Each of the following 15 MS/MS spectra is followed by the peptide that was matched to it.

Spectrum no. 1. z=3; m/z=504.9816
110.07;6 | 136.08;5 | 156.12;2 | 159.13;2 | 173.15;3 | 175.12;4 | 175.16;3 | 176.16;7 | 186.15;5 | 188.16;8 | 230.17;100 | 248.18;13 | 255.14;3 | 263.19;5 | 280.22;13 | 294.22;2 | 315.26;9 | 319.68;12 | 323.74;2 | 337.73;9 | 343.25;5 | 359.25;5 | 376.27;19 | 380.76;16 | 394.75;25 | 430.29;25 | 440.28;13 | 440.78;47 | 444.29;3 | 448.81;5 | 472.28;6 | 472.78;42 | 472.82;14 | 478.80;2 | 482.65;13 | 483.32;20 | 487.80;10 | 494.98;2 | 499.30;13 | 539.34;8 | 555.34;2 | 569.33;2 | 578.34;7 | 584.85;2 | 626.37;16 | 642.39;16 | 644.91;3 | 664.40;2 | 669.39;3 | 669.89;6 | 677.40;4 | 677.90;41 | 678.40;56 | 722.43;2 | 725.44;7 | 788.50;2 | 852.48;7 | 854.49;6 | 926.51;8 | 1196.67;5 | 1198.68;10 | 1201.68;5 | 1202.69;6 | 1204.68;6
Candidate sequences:
- [TMT6plex]-K[TMT6plex]SNVSYK[TMT6plex], probability 99%
Modified residues: a TMT 6/10/11-plex tag on the N-terminus, a TMT 6/10/11-plex tag on K1 and a TMT 6/10/11-plex tag on K7
Backbone bonds with an ion: 6 of 6
Neutral mass: 1511.923 Da
Order taken from the database: none
Fragment matches: y1 (376.27); y2 (539.34); y3 (626.37); y4 (725.44); y6 (926.51); b1++ (294.22); b2++ (337.73); b3 (788.50); b3++ (394.75); b4++ (444.29); b5++ (487.80); b6++ (569.33); b5-H2O++ (478.80); precursor-NH3+++ (499.30); imm(Y) (136.08); whole tag (230.17)

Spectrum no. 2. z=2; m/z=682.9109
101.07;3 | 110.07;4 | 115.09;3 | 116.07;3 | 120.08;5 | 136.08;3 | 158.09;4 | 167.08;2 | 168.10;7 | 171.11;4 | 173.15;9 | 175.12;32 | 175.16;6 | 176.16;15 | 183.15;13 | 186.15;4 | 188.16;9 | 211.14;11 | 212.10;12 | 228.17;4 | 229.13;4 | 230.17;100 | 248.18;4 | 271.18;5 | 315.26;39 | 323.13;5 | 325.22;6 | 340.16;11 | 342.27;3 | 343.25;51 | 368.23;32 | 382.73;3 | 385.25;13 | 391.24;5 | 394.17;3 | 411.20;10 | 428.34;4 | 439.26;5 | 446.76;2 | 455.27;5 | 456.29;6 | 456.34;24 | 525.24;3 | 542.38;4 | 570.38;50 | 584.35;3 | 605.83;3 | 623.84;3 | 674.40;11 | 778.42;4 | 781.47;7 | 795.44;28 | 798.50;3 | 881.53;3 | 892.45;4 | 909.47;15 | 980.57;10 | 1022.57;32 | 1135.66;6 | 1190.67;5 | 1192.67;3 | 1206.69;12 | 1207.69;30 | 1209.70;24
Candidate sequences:
- [TMT6plex]-ILNPNQAPLR, probability 99%
Modified residues: a TMT 6/10/11-plex tag on the N-terminus
Backbone bonds with an ion: 7 of 9
Neutral mass: 1363.807 Da
Order taken from the database: P4-N5, P8-L9
Fragment matches: y1 (175.12); y3 (385.25); y4 (456.29); y5 (584.35); y7 (795.44); y9 (1022.57); b1 (343.25); b2 (456.34); b3 (570.38); b5 (781.47); b7 (980.57); y1-NH3 (158.09); y2-NH3 (271.18); y3-NH3 (368.23); y4-NH3 (439.26); y7-NH3 (778.42); y8-NH3 (892.45); a1 (315.26); a2 (428.34); a3 (542.38); precursor-NH3++ (674.40); int PL-CO (183.15); int PL (211.14); int NP (212.10); int PNQ (340.16); int PNQA (411.20); imm(Q) (101.07); whole tag (230.17)

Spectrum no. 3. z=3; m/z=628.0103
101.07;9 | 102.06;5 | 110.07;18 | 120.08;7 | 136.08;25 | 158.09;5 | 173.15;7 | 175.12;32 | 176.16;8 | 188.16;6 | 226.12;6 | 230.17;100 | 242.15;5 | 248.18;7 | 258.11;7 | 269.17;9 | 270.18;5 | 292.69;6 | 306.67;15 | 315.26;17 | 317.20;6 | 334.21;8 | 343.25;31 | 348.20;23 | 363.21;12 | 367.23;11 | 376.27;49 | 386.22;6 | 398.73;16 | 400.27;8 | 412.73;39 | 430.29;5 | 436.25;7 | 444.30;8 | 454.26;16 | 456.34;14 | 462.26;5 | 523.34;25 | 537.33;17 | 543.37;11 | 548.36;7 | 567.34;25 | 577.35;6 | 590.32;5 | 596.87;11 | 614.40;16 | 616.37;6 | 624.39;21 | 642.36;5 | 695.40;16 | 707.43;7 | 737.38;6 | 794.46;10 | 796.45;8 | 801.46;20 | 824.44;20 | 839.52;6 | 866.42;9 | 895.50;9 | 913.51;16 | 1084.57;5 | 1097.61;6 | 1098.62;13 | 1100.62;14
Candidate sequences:
- [TMT6plex]-HSLQEVTSM[Oxidation]TFK[TMT6plex], probability 99%
Modified residues: a TMT 6/10/11-plex tag on the N-terminus, oxidation on M9 and a TMT 6/10/11-plex tag on K12
Backbone bonds with an ion: 10 of 11
Neutral mass: 1881.009 Da
Order taken from the database: T7-S8
Fragment matches: y1 (376.27); y2 (523.34); y3 (624.39); y4++ (386.22); b1 (367.23); b2 (454.26); b3 (567.34); b4 (695.40); b4++ (348.20); b5 (824.44); b5++ (412.73); b6++ (462.26); y4-CH4SO (707.43); y5-CH4SO (794.46); y6-CH4SO (895.50); b2-H2O (436.25); a5 (796.45); imm(Q) (101.07); imm(E) (102.06); imm(H) (110.07); imm(F) (120.08); whole tag (230.17)

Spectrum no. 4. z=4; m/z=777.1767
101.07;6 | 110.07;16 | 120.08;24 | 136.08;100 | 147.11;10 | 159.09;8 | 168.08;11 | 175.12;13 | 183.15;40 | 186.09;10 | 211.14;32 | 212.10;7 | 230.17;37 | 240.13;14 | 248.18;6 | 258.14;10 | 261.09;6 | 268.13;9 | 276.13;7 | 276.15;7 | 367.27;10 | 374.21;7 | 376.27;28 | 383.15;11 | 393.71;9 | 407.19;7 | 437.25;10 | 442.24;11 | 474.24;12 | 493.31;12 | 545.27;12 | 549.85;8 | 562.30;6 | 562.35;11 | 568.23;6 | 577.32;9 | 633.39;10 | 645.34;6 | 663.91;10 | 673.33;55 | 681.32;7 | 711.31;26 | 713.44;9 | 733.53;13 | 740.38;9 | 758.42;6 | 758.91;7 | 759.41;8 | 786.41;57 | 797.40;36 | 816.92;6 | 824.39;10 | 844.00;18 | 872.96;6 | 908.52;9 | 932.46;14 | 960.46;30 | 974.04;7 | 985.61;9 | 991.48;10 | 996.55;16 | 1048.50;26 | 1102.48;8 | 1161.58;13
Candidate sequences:
- [TMT6plex]-EDAQLPLYMEGGFVEVIHDK[TMT6plex]K[TMT6plex], probability 99%
Modified residues: a TMT 6/10/11-plex tag on the N-terminus, a TMT 6/10/11-plex tag on K20 and a TMT 6/10/11-plex tag on K21
Backbone bonds with an ion: 14 of 20
Neutral mass: 3104.678 Da
Order taken from the database: E1-D2, P6-L7, G11-F13, E15-V16, H18-D19
Fragment matches: y1 (376.27); y2 (733.53); y2++ (367.27); y4 (985.61); y4++ (493.31); y5++ (549.85); y7++ (663.91); y8++ (713.44); y11++ (844.00); y12++ (908.52); y13++ (974.04); b2 (474.24); b3 (545.27); b4 (673.33); b5 (786.41); b7 (996.55); a4 (645.34); a5 (758.42); int LP-CO (183.15); int LP (211.14); int ME (261.09); int PLY (374.21); imm(Q) (101.07); imm(H) (110.07); imm(F) (120.08); imm(Y) (136.08); whole tag (230.17)

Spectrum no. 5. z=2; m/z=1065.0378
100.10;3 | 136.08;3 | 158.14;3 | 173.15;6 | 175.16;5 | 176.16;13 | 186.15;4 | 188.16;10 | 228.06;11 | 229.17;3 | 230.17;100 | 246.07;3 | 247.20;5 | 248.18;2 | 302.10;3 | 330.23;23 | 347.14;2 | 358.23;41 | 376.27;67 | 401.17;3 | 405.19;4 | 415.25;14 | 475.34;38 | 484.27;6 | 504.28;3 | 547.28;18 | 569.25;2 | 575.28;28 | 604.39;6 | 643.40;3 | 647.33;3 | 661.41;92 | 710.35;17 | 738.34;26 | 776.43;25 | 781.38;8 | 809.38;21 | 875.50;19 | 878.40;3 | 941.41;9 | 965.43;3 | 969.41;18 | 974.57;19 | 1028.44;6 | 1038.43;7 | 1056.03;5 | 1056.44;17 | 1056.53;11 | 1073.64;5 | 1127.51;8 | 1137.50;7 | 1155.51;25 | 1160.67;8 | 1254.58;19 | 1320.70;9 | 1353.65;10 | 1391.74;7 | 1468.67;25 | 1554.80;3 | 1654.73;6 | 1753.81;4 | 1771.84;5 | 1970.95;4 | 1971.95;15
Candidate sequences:
- [TMT6plex]-QGC[Carbamidomethyl]YAC[Carbamidomethyl]SVVVDGEVK[TMT6plex], probability 99%
Modified residues: a TMT 6/10/11-plex tag on the N-terminus, carbamidomethylation on C3, carbamidomethylation on C6 and a TMT 6/10/11-plex tag on K15
Backbone bonds with an ion: 14 of 14
Neutral mass: 2128.061 Da
Order taken from the database: none
Fragment matches: y1 (376.27); y2 (475.34); y3 (604.39); y4 (661.41); y5 (776.43); y6 (875.50); y7 (974.57); y8 (1073.64); y9 (1160.67); y10 (1320.70); y11 (1391.74); y12 (1554.80); y14 (1771.84); b1 (358.23); b2 (415.25); b3 (575.28); b4 (738.34); b5 (809.38); b6 (969.41); b7 (1056.44); b8 (1155.51); b9 (1254.58); b10 (1353.65); b11 (1468.67); b13 (1654.73); b14 (1753.81); y4-H2O (643.40); b7-H2O (1038.43); b8-H2O (1137.50); a1 (330.23); a3 (547.28); a4 (710.35); a5 (781.38); a6 (941.41); a7 (1028.44); a8 (1127.51); precursor-H2O++ (1056.03); precursor-NH3++ (1056.53); int DGE (302.10); int C[Carbamidomethyl]SV (347.14); int VDGE (401.17); imm(Y) (136.08); whole tag (230.17)

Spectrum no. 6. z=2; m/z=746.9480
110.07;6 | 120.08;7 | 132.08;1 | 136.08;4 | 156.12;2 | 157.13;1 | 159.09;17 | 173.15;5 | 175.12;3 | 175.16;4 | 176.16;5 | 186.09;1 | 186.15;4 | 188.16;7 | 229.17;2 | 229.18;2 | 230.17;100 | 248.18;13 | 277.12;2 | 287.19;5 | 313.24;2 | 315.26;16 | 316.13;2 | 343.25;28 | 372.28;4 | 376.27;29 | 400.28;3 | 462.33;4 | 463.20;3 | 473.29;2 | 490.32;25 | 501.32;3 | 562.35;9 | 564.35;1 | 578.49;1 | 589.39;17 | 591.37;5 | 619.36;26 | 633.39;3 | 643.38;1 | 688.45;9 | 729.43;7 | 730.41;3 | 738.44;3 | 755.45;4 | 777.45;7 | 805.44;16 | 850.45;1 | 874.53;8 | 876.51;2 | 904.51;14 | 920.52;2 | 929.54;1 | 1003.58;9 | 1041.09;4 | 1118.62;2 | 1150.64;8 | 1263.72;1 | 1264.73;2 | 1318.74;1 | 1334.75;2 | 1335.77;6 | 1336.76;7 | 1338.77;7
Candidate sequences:
- [TMT6plex]-LFEWVVNK[TMT6plex], probability 99%
Modified residues: a TMT 6/10/11-plex tag on the N-terminus and a TMT 6/10/11-plex tag on K8
Backbone bonds with an ion: 7 of 7
Neutral mass: 1491.881 Da
Order taken from the database: none
Fragment matches: y1 (376.27); y3 (589.39); y4 (688.45); y5 (874.53); y7 (1150.64); b1 (343.25); b2 (490.32); b3 (619.36); b4 (805.44); b5 (904.51); b6 (1003.58); y2-NH3 (473.29); a1 (315.26); a2 (462.33); a3 (591.37); a4 (777.45); a5 (876.51); precursor-NH3++ (738.44); int FE (277.12); int EW (316.13); int FEW (463.20); imm(F) (120.08); imm(W) (159.09); whole tag (230.17)

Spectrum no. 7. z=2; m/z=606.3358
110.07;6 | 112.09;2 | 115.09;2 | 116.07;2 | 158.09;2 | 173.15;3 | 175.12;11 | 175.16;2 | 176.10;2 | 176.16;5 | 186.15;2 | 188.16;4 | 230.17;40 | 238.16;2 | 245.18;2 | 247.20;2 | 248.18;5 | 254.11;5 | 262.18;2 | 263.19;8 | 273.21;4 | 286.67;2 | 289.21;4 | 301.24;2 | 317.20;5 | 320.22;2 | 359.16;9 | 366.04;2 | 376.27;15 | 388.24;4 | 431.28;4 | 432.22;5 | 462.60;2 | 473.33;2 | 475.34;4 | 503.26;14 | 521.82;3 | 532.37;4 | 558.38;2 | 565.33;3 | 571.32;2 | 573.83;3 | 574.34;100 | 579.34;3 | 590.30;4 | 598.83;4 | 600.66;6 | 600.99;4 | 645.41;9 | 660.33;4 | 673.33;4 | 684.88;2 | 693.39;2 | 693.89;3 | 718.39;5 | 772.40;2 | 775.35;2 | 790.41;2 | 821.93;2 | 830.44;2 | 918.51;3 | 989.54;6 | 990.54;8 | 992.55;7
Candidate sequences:
- [TMT6plex]-SADSM[Oxidation]VK[TMT6plex], probability 90%
Modified residues: a TMT 6/10/11-plex tag on the N-terminus, oxidation on M5 and a TMT 6/10/11-plex tag on K7
Backbone bonds with an ion: 6 of 6
Neutral mass: 1210.657 Da
Order taken from the database: none
Fragment matches: y1 (376.27); y2 (475.34); b1 (317.20); b2 (388.24); b3 (503.26); b4 (590.30); y3-CH4SO (558.38); y4-CH4SO (645.41); b5-CH4SO (673.33); b6-CH4SO (772.40); a1 (289.21); precursor-CH4SO++ (574.34); whole tag (230.17)

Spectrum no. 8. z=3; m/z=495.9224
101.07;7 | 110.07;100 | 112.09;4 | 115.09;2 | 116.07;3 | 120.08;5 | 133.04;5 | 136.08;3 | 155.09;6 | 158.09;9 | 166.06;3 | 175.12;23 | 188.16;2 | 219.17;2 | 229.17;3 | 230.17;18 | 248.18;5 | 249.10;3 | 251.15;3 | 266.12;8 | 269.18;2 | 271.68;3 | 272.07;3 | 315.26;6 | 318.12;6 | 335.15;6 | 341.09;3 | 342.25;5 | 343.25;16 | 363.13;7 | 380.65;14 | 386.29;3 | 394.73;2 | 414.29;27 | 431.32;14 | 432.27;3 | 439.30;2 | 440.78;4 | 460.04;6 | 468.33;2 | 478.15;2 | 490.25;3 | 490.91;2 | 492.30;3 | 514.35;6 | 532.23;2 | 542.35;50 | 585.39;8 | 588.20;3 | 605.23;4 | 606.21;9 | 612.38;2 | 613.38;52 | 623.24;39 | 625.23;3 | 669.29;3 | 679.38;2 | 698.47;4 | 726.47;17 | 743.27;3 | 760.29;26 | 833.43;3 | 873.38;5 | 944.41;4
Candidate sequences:
- [TMT6plex]-LAQALHQC[Carbamidomethyl]C[Carbamidomethyl]R, probability 99%
Modified residues: a TMT 6/10/11-plex tag on the N-terminus, carbamidomethylation on C8 and carbamidomethylation on C9
Backbone bonds with an ion: 8 of 9
Neutral mass: 1484.745 Da
Order taken from the database: Q7-C8
Fragment matches: y1 (175.12); y2 (335.15); y4 (623.24); y5 (760.29); y5++ (380.65); y6 (873.38); y7 (944.41); b1 (343.25); b2 (414.29); b3 (542.35); b4 (613.38); b5 (726.47); b6++ (432.27); y1-NH3 (158.09); y2-NH3 (318.12); y3-NH3 (478.15); y4-H2O (605.23); y4-NH3 (606.21); y5-NH3 (743.27); a1 (315.26); a2 (386.29); a3 (514.35); a4 (585.39); a5 (698.47); precursor-NH3+++ (490.25); int LH (251.15); int HQ (266.12); imm(Q) (101.07); imm(H) (110.07); imm(R-NH3) (112.09); imm(C(cam)) (133.04); whole tag (230.17)

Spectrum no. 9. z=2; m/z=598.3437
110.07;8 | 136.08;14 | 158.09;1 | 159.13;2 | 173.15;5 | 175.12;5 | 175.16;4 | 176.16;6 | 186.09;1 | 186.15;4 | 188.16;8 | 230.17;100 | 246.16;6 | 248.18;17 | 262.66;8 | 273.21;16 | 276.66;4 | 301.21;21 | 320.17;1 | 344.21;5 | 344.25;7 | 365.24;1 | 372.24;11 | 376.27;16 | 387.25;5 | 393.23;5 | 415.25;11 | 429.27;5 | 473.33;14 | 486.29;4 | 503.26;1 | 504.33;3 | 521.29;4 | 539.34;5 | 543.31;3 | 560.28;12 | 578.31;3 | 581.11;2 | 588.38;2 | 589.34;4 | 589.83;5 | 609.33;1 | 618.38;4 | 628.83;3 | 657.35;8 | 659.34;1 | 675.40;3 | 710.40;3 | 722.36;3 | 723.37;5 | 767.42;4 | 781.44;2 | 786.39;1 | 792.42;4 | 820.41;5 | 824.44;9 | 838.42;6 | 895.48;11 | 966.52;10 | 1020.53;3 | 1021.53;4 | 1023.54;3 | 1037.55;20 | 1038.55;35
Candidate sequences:
- [TMT6plex]-AAGGGNYK[TMT6plex], probability 99%
Modified residues: a TMT 6/10/11-plex tag on the N-terminus and a TMT 6/10/11-plex tag on K8
Backbone bonds with an ion: 7 of 7
Neutral mass: 1194.673 Da
Order taken from the database: none
Fragment matches: y1 (376.27); y2 (539.34); y4 (710.40); y5 (767.42); y6 (824.44); y7 (895.48); b1 (301.21); b2 (372.24); b3 (429.27); b4 (486.29); b5 (543.31); b6 (657.35); b7 (820.41); a1 (273.21); a2 (344.25); a7 (792.42); precursor-H2O++ (589.34); precursor-NH3++ (589.83); int AGG (186.09); imm(Y) (136.08); whole tag (230.17)

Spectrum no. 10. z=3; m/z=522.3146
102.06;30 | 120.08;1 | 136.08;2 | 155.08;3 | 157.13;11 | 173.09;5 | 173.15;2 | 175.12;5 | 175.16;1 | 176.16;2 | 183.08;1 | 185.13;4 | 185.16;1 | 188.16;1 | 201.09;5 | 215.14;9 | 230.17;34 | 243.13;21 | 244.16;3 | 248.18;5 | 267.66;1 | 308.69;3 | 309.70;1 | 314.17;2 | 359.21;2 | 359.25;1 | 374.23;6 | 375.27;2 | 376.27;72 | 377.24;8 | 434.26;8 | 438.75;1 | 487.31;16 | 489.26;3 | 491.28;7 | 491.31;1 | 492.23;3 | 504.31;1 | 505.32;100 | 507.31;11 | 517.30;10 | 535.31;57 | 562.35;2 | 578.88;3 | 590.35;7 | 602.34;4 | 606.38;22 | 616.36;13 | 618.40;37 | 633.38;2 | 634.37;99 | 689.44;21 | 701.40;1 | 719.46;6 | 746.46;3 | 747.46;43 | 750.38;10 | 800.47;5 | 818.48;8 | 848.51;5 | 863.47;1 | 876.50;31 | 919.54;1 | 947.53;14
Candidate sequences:
- [TMT6plex]-FGTVLEALEK[TMT6plex], probability 99%
Modified residues: a TMT 6/10/11-plex tag on the N-terminus and a TMT 6/10/11-plex tag on K10
Backbone bonds with an ion: 9 of 9
Neutral mass: 1563.922 Da
Order taken from the database: none
Fragment matches: y1 (376.27); y2 (505.32); y3 (618.40); y3++ (309.70); y4 (689.44); y5 (818.48); b1 (377.24); b2 (434.26); b3 (535.31); b4 (634.37); b5 (747.46); b6 (876.50); b7 (947.53); y1-NH3 (359.25); y2-H2O (487.31); y2-H2O++ (244.16); y5-H2O (800.47); b3-H2O (517.30); b4-H2O (616.36); a3 (507.31); a4 (606.38); a5 (719.46); a6 (848.51); a7 (919.54); int AL-CO (157.13); int EA-CO (173.09); int EA-H2O (183.08); int AL (185.13); int EA (201.09); int LE-CO (215.14); int LE (243.13); int LEA (314.17); imm(E) (102.06); imm(F) (120.08); whole tag (230.17)

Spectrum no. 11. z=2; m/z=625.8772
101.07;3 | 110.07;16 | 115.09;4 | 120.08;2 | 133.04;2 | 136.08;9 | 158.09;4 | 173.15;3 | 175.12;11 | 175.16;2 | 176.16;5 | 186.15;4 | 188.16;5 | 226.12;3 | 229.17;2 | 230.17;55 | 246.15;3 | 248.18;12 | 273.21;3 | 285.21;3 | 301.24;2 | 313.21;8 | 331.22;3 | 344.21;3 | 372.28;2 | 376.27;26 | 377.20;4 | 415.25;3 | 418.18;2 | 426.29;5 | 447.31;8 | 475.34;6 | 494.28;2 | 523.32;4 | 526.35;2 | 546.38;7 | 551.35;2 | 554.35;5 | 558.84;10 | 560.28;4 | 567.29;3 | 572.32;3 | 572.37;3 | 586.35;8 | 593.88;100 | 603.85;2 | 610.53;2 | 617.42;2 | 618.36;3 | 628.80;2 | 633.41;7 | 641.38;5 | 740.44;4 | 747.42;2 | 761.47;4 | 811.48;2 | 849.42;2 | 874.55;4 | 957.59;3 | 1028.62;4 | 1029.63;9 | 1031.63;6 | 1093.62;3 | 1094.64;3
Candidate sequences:
- [TMT6plex]-M[Oxidation]LQSVAK[TMT6plex], probability 90%
Modified residues: a TMT 6/10/11-plex tag on the N-terminus, oxidation on M1 and a TMT 6/10/11-plex tag on K7
Backbone bonds with an ion: 6 of 6
Neutral mass: 1249.740 Da
Order taken from the database: none
Fragment matches: y1 (376.27); y2 (447.31); y3 (546.38); y4 (633.41); y5 (761.47); y6 (874.55); b1 (377.20); b2-CH4SO (426.29); b3-CH4SO (554.35); b4-CH4SO (641.38); b5-CH4SO (740.44); b6-CH4SO (811.48); precursor-CH4SO++ (593.88); imm(Q) (101.07); whole tag (230.17)

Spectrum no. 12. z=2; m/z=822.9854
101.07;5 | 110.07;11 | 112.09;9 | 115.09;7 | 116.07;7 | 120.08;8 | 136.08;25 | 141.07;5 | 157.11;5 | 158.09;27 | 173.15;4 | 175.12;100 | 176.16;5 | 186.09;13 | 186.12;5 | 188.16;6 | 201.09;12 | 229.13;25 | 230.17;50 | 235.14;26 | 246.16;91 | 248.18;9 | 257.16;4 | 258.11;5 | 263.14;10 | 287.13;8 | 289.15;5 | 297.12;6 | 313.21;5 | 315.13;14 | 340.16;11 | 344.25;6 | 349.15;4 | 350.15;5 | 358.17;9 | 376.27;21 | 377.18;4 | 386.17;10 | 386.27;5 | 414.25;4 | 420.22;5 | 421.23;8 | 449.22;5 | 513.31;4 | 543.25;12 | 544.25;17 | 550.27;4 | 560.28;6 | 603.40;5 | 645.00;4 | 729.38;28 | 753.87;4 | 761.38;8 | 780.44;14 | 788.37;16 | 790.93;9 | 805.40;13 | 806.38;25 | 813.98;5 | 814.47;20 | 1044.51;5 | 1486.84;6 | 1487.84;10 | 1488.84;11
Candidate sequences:
- [TMT6plex]-RGVEIEEGGIK[TMT6plex], probability 90%
Modified residues: a TMT 6/10/11-plex tag on the N-terminus and a TMT 6/10/11-plex tag on K11
Backbone bonds with an ion: 3 of 10
Neutral mass: 1643.956 Da
Order taken from the database: G2-E7, G8-I10
Fragment matches: y1 (376.27); y4 (603.40); b1 (386.27); precursor-H2O++ (813.98); precursor-NH3++ (814.47); imm(R-NH3) (112.09); whole tag (230.17)

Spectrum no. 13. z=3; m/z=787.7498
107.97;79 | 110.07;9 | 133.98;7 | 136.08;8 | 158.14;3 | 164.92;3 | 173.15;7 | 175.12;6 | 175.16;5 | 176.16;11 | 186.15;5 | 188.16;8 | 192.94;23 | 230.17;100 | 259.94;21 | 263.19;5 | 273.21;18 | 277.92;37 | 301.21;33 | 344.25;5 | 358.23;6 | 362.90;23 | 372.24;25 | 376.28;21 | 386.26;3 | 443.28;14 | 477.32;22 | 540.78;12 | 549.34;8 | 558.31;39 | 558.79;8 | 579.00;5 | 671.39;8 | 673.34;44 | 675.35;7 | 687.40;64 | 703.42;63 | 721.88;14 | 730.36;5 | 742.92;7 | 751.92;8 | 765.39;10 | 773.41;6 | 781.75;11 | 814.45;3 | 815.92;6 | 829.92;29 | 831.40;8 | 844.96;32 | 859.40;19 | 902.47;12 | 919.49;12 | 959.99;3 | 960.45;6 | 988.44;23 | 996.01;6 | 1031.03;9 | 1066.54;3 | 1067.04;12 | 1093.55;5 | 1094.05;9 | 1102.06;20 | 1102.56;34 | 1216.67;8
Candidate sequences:
- [TMT6plex]-AAADDGEEPK[TMT6plex]SEPETK[TMT6plex], probability 99%
Modified residues: a TMT 6/10/11-plex tag on the N-terminus, a TMT 6/10/11-plex tag on K10 and a TMT 6/10/11-plex tag on K16
Backbone bonds with an ion: 13 of 15
Neutral mass: 2360.228 Da
Order taken from the database: P9-K10, P13-E14
Fragment matches: y1 (376.28); y2 (477.32); y4 (703.42); y6 (919.49); y8++ (687.40); y9++ (751.92); y11++ (844.96); y12++ (902.47); y13++ (959.99); y15++ (1031.03); b1 (301.21); b2 (372.24); b3 (443.28); b4 (558.31); b5 (673.34); b6 (730.36); b7 (859.40); b8 (988.44); b10++ (721.88); b11++ (765.39); b12++ (829.92); y5-H2O (814.45); y9-H2O++ (742.92); a1 (273.21); a2 (344.25); a7 (831.40); a8 (960.45); precursor-H2O+++ (781.75); int EPK[TMT6plex]S (671.39); whole tag (230.17)

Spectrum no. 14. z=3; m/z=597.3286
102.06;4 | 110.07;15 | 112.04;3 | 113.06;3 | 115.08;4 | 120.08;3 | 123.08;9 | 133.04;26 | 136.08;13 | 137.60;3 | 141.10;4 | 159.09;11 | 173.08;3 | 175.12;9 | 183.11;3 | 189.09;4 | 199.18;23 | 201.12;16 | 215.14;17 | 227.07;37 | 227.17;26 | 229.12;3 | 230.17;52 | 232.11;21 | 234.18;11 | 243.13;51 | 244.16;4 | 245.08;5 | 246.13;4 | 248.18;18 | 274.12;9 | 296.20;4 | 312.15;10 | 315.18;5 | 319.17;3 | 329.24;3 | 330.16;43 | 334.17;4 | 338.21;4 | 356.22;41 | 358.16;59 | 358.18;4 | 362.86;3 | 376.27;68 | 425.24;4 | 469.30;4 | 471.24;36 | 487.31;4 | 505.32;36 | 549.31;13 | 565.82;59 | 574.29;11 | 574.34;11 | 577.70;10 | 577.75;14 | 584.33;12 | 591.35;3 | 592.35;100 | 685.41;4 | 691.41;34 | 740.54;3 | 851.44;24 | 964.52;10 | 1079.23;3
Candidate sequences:
- [Acetyl]-SDILLELLC[Carbamidomethyl]VSEK[TMT6plex], probability 99%
Modified residues: acetylation on the N-terminus, carbamidomethylation on C9 and a TMT 6/10/11-plex tag on K13
Backbone bonds with an ion: 9 of 12
Neutral mass: 1788.964 Da
Order taken from the database: S1-D2, E6-L8
Fragment matches: y1 (376.27); y2 (505.32); y3 (592.35); y4 (691.41); y5 (851.44); b2 (245.08); b3 (358.16); b4 (471.24); b5 (584.33); y2-H2O (487.31); y2-H2O++ (244.16); y3-H2O (574.34); b2-H2O (227.07); a1 (102.06); a3 (330.16); int IL-CO (199.18); int DI-CO (201.12); int LE-CO (215.14); int IL (227.17); int DI (229.12); int LE (243.13); int LC[Carbamidomethyl]-CO (246.13); int LC[Carbamidomethyl] (274.12); int LLE-H2O (338.21); int LLE (356.22); int ILLE (469.30); imm(C(cam)) (133.04); whole tag (230.17)

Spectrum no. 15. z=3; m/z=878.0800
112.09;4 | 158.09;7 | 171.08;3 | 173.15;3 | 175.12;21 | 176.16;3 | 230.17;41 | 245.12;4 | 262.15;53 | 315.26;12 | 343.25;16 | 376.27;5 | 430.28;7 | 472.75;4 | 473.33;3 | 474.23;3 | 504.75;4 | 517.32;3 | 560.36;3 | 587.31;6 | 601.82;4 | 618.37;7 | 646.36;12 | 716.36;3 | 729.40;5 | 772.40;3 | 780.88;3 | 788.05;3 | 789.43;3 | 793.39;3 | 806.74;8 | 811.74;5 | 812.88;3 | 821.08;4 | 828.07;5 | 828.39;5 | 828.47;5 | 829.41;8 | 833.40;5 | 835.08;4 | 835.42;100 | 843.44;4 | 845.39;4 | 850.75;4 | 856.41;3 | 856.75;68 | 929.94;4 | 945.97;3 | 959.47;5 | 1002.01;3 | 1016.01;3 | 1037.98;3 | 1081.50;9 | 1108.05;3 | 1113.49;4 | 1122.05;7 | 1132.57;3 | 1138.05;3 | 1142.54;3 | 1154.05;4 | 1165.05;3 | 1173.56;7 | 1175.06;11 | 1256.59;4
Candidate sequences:
- [TMT6plex]-LSSEM[Oxidation]NTSTVNSAREELM[Oxidation]ESR, probability 90%
Modified residues: a TMT 6/10/11-plex tag on the N-terminus, oxidation on M5 and oxidation on M18
Backbone bonds with an ion: 8 of 20
Neutral mass: 2631.218 Da
Order taken from the database: N6-T7, S8-E19
Fragment matches: y1 (175.12); y2 (262.15); y14++ (812.88); b1 (343.25); b2 (430.28); b3 (517.32); b4 (646.36); b5 (793.39); y1-NH3 (158.09); y2-NH3 (245.12); y4-CH4SO (474.23); y5-CH4SO (587.31); y6-CH4SO (716.36); y7-CH4SO (845.39); y14-CH4SO++ (780.88); b5-CH4SO (729.40); b6-CH4SO (843.44); b9-CH4SO (1132.57); a1 (315.26); a4 (618.37); precursor-CH4SO+++ (856.75); imm(R-NH3) (112.09); whole tag (230.17)

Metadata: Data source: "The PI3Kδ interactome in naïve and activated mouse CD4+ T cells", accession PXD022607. The sample was sourced from Mus musculus. Sample details: material: CD4+ T cell blasts; extract: streptavidin affinity purification; mixed: p110δ-AviTag vs control pull-down, unstimulated vs TCR-stimulated. Protein cleavage by trypsin. Fragment spectra were generated by HCD and measured on Q Exactive Plus.